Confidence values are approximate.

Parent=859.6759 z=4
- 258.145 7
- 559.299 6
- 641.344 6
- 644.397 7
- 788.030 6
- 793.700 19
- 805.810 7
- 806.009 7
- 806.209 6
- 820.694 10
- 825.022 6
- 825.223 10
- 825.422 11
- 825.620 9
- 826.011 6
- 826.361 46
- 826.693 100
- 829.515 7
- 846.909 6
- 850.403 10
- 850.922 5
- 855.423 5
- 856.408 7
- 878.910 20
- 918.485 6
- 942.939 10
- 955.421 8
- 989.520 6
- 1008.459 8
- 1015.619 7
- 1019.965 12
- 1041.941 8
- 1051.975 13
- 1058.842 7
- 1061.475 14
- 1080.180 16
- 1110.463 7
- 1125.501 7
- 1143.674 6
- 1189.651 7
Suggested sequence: WDKDDFESEEEDVKTTQPIQSVGKPSSIIK (prob. 0.60); something else (prob. 0.40)
Neutral mass: 3434.674 Da
Fragment ions: 644.397 -> y6 | 829.515 -> y8 | 1015.619 -> y10 | 1143.674 -> y11 | 1041.941 -> b17^2 | 855.423 -> prec-NH3^4

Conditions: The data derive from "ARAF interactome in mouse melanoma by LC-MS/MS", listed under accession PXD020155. Biological source: Mus musculus. The sample: strain: NRAS-mutated mouse melanoma cells; material: cultured melanoma cells; medium: HAM F-12 with 10% fetal bovine serum; extract: anti-ARAF immunoprecipitation, on-bead tryptic digest. enzyme=trypsin. Fragmentation: HCD; instrument: Q Exactive HF-X.